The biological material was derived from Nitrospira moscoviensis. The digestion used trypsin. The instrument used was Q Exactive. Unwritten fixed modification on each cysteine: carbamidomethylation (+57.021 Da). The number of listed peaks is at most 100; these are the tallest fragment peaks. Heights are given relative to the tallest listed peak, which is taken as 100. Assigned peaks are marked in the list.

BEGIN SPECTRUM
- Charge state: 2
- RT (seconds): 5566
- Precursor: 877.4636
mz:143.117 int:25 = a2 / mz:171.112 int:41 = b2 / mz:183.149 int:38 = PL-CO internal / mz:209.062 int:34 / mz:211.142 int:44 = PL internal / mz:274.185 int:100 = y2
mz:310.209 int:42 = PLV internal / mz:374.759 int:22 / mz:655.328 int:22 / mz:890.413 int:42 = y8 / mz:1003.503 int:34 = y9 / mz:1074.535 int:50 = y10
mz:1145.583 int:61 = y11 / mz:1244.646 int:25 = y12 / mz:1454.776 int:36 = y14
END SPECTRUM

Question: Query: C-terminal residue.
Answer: R, arginine.

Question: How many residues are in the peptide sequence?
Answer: 17 amino acid residues.

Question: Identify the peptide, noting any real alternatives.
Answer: AVEPLVAALTDEVGDVR
Estimated confidence: 99%
Runners-up: -

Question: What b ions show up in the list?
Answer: b2.

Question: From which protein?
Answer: HEAT repeat domain-containing protein (NITMOv2_4495, A0A0K2GJ17), residues 131 to 147.